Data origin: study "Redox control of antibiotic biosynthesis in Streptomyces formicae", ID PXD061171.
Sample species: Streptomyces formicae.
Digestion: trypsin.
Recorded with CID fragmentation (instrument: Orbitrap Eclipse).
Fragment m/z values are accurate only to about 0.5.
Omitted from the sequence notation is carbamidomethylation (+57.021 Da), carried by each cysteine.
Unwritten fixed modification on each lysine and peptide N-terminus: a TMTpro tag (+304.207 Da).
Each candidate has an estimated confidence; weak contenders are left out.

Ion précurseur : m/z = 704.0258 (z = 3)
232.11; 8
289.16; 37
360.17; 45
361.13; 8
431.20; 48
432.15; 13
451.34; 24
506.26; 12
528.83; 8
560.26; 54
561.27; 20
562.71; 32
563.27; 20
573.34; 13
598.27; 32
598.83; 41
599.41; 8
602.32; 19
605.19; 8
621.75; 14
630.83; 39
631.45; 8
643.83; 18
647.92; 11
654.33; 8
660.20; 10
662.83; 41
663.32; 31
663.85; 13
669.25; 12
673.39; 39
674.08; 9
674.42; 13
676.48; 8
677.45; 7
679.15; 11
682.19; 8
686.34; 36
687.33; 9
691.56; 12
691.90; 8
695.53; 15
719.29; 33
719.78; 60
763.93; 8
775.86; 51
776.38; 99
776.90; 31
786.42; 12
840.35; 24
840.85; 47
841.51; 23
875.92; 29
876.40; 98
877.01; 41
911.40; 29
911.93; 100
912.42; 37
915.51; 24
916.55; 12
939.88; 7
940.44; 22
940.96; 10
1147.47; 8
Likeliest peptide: SDM(ox)LDELAELIEAAGGR (firm)
Modified residues: oxidation on M3
Mass error: -1.4 ppm
Share of listed intensity explained: 50%
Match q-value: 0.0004
From protein: ATP-dependent helicase DinG (KY5_5930, A0A291QHB8)
Protein positions: 464-480
Organism: Streptomyces formicae
Order not shown by the fragments: S1-M3, L4-E6, L7-A8, G16-R17
Ion assignments: y2 = 232.11 | y3 = 289.16 | y4 = 360.17 | y5 = 431.20 | y6 = 560.26 | y7 = 673.39 | y8 = 786.42 | y9 = 915.51 | b3 = 654.33 | b6 2+ = 506.26 | b8 2+ = 598.27 | b9 2+ = 662.83 | b10 2+ = 719.29 | b11 2+ = 776.38 | b12 2+ = 840.85 | b13 2+ = 876.40 | b14 2+ = 911.93 | b15 2+ = 940.44 | y4 M+1 = 361.13 | y5 M+1 = 432.15 | y6 M+1 = 561.27 | y9 M+1 = 916.55